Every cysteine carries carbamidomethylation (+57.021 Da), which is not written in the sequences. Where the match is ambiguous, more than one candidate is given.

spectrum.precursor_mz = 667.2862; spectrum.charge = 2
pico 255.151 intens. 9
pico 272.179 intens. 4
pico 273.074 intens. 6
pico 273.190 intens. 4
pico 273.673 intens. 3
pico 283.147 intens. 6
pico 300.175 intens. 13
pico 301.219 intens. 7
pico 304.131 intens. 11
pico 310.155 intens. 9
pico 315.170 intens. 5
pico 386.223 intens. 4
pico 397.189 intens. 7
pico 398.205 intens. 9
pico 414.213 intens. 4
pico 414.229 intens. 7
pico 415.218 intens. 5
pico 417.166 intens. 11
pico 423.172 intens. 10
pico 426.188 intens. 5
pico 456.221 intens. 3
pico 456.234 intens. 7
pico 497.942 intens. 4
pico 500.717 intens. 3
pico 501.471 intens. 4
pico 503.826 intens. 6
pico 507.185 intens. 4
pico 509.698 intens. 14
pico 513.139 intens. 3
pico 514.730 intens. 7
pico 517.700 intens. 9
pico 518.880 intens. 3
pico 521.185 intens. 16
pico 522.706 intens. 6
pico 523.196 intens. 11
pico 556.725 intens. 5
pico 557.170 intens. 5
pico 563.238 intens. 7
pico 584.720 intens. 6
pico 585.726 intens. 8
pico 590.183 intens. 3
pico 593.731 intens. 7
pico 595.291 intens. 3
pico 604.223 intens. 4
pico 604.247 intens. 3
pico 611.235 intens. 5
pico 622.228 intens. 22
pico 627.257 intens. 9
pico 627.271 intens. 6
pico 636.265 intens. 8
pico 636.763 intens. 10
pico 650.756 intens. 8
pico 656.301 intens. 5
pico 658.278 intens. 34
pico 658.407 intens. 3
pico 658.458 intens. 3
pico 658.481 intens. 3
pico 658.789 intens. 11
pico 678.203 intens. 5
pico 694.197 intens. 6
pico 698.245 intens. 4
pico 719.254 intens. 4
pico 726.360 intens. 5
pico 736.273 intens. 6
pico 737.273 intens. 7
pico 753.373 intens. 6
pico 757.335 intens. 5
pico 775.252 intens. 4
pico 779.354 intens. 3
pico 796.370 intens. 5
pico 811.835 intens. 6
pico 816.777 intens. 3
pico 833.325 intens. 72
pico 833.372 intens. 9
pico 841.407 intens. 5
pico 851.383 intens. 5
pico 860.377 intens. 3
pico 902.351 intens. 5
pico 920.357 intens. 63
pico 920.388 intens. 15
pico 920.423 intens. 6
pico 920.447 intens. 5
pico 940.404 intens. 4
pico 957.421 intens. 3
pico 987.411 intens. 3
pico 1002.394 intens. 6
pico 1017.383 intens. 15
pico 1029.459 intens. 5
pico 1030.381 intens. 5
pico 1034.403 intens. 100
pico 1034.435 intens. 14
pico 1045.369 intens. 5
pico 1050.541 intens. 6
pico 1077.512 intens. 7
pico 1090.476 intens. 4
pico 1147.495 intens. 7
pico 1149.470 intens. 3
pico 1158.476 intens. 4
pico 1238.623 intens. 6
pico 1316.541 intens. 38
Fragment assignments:
  272.179 a2+
  300.175 b2+
  386.223 a3+
  397.189 b3-NH3+
  414.213 b3+
  417.166 y6++
  517.700 y8++
  521.185 y3+
  604.223 y4-H2O+
  622.228 y4+
  658.278 precursor-H2O++
  719.254 y5-NH3+
  736.273 y5+
  796.370 b7-NH3+
  833.325 y6+
  902.351 y7-H2O+
  920.357 y7+
  1017.383 y8-NH3+
  1034.403 y8+
  1147.495 y9+
Ranking:
1. WLNSPNTY(ph)MK - 99%
Bonds covered: 7 of 9 | Protein: Gamma-adducin (ADD3, Q9UEY8) | Residues: 439-448 | Protein's organism: Homo sapiens | Precursor neutral mass: 1332.558 Da

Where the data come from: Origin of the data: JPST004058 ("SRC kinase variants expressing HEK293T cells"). The sample under study is from Homo sapiens. Sample details: strain: HEK293T; material: cell lysate; extract: TiO2 phosphopeptide enrichment. Protein cleavage by trypsin.